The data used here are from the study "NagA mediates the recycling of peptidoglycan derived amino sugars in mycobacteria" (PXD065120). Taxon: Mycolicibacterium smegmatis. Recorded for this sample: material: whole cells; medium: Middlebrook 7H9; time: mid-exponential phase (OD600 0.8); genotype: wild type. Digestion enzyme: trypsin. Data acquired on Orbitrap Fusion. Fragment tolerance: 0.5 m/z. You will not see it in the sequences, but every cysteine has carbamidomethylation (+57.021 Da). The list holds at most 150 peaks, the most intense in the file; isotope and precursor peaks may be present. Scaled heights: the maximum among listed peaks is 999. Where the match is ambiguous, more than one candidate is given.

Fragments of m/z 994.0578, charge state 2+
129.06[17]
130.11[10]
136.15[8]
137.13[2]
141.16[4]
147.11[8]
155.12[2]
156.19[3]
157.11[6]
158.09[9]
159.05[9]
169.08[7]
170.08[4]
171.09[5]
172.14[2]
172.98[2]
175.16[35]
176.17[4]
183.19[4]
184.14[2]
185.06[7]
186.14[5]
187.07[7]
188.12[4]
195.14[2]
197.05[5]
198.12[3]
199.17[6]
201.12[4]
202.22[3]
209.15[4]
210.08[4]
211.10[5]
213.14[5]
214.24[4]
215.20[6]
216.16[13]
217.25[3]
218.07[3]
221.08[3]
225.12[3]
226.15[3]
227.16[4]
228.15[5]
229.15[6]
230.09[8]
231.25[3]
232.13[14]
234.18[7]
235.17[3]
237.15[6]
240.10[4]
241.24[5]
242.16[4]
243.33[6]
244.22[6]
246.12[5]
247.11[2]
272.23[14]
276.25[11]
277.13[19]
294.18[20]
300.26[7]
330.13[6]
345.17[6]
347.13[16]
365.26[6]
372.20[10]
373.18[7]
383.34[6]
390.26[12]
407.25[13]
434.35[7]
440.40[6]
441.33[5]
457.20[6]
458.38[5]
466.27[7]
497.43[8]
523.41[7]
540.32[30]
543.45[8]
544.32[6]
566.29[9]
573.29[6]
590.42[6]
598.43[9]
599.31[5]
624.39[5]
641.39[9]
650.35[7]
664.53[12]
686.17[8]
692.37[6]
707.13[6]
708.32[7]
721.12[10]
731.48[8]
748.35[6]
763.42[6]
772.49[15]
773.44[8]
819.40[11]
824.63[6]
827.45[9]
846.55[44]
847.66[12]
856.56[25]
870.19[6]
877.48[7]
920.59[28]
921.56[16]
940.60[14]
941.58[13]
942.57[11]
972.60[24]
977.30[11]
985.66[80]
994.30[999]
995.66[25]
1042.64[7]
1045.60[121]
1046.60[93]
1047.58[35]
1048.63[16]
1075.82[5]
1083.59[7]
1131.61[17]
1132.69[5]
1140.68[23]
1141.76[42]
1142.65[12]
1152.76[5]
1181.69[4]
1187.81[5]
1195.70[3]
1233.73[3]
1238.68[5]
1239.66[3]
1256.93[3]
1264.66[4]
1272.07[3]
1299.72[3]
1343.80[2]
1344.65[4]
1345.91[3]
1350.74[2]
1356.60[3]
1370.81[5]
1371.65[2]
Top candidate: HRIPLNDVGEPVLITTGR
Assignment confidence: confident, 99%
Elemental formula: C87H147N27O26 | Monoisotopic mass: 1986.1011 Da | Share of listed intensity explained: 14% | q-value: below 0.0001 | Protein match: Precorrin-6A synthase (Deacetylating) (cobF, A0R3P7) | Protein positions: 150-167 | Taxon: Mycolicibacterium smegmatis | Precursor neutral mass: 1986.101 Da
Annotation:
* 157.11 = y1-H2O
* 158.09 = y1-NH3
* 175.16 = y1
* 232.13 = y2
* 276.25 = b2-H2O
* 277.13 = b2-NH3
* 294.18 = b2
* 390.26 = b3-NH3
* 407.25 = b3
* 434.35 = y4
* 664.53 = b12^2
* 721.12 = b13^2
* 731.48 = b6
* 846.55 = b7
* 847.66 = b7+i
* 856.56 = y8
* 1042.64 = y10
* 1131.61 = b10
* 1132.69 = b10+i
* 1141.76 = y11
* 1142.65 = y11+i
* 1238.68 = y12-H2O
* 1239.66 = y12-H2O+i
* 1370.81 = y13
* 1371.65 = y13+i